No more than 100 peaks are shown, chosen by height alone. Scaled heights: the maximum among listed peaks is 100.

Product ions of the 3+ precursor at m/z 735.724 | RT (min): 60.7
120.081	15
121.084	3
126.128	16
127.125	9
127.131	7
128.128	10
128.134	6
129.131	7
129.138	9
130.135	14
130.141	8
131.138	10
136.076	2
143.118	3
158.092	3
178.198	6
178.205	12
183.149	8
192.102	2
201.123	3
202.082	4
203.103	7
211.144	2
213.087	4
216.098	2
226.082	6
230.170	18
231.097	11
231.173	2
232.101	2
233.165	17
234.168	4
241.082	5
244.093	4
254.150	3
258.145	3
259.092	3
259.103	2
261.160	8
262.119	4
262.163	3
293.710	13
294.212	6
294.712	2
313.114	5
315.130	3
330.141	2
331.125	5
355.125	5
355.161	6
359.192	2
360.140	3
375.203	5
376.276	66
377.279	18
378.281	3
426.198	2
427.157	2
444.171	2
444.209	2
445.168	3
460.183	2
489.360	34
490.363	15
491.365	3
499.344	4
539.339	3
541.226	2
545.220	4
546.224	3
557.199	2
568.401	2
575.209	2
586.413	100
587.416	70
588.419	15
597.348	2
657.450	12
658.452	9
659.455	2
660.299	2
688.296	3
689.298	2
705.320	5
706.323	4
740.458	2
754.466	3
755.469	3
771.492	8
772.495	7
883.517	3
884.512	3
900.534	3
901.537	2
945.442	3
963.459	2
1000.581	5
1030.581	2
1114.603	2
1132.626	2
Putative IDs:
#1 IFNSGADLSGITEENAPLK(+229.16) [0.99]
Mods: a TMT 6/10/11-plex tag on K19
Molecular formula: C94[13C]4H158N23[15N]O33
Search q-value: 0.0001
Source protein: Alpha-1-antitrypsin 1-5 (Serpina1e, Q00898)
Protein positions: 329-347
Neutral mass: 2204.150 Da
Interpreted peaks:
ion	m/z
y1	376.276
y2	489.360
y3	586.413
y3(2+)	293.710
y4	657.450
y5	771.492
y6	900.534
b2	261.160
b3	375.203
b7	705.320
y3-H2O	568.401
y5-NH3	754.466
b7-NH3	688.296
a2	233.165
internal PL-CO	183.149
internal LS	201.123
internal NS	202.082
internal TE-CO	203.103
internal PL	211.144
internal TE-H2O	213.087
internal SGA	216.098
internal EN-H2O	226.082
internal TE	231.097
internal EE-H2O	241.082
internal EN	244.093
internal LSG	258.145
internal EE	259.092
internal NSG	259.103
internal FN	262.119
internal ENA	315.130
internal NSGA	330.141
internal SGAD	331.125
internal SGIT	359.192
internal TEE	360.140
internal EENA	444.171
immonium F	120.081
whole tag	230.170
reporter	126.128
reporter	127.125
reporter	127.131
reporter	128.128
reporter	128.134
reporter	129.131
reporter	129.138
reporter	130.135
reporter	130.141
reporter	131.138
immonium F isotope	121.084
whole tag isotope	231.173
internal TE isotope	232.101
a2 isotope	234.168
b2 isotope	262.163
y3(2+) isotope	294.212
y3(2+) 2nd isotope	294.712
y1 isotope	377.279
y1 2nd isotope	378.281
y2 isotope	490.363
y2 2nd isotope	491.365
y3 isotope	587.416
y3 2nd isotope	588.419
y4 isotope	658.452
y4 2nd isotope	659.455
b7-NH3 isotope	689.298
b7 isotope	706.323
y5 isotope	772.495
y6 isotope	901.537

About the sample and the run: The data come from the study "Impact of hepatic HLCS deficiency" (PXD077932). The material is from Mus musculus. Liver lysed in 8 M urea/TEAB, digested with LysC and trypsin, TMT 10-plex labelled, basic pH reverse-phase fractionation into 24 fractions, each run 2 h on Easy nLC 1200 with Orbitrap Fusion Lumos, HCD MS2. Conditions of this sample: run type: fraction series; material: liver; genotype: Hlcs floxed; time: 24 h fasted; tmt mix: eGFP-injected control and iCre-injected Hlcs liver knockout; fraction: 15. The proteins underwent trypsin digestion. Peptides were fragmented with HCD and the spectra were recorded on Orbitrap Fusion Lumos.